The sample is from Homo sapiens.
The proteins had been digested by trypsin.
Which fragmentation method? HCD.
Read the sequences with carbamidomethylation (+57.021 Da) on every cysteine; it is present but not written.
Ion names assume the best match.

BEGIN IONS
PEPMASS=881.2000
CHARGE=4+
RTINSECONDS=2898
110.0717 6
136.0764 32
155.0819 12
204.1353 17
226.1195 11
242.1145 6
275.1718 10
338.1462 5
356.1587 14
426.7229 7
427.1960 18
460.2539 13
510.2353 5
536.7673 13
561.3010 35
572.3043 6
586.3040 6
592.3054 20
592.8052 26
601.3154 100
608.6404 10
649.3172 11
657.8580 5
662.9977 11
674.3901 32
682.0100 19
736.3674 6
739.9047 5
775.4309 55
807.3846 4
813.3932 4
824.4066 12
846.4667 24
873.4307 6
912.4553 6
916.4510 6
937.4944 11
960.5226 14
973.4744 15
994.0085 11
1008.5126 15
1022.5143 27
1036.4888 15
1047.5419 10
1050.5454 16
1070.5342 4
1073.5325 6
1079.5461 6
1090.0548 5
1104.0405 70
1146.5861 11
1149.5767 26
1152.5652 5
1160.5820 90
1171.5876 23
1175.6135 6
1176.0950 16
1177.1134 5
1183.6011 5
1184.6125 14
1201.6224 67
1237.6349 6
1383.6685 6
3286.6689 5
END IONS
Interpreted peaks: 204.1353 y2, 275.1718 y3, 460.2539 y5, 561.3010 y6, 674.3901 y7, 775.4309 y8, 846.4667 y9, 960.5226 y10, 1047.5419 y11, 1201.6224 y13, 601.3154 y13++, 657.8580 y14++, 1175.6135 y22++, 536.7673 b9++, 1171.5876 b10, 586.3040 b10++, 1383.6685 b12, 1022.5143 b17++, 682.0100 b17+++, 1104.0405 b18++, 736.3674 b18+++, 1160.5820 b19++, 1237.6349 b21++, 1183.6011 y13-H2O, 1184.6125 y13-NH3, 592.3054 y13-H2O++, 592.8052 y13-NH3++, 155.0819 GP internal, 226.1195 PQ internal, 242.1145 PGS internal, 356.1587 PGSN internal, 427.1960 PGSNA internal, 110.0717 imm H, 136.0764 imm Y
Best match: YGPQFTLQHVPDYRQNVYIPGSNATLTNAAGK at M+1 (confidence 90%)
PTMs: none
Monoisotopic mass: 3519.7535 Da
Cleavages seen: 15 of 31
Measured neutral mass: 3520.771 Da (M+1 peak)
Order not fixed by the main ion series: Y1-H9, P11-D12, Y13-V17, P20-G21, N28-A29, G31-K32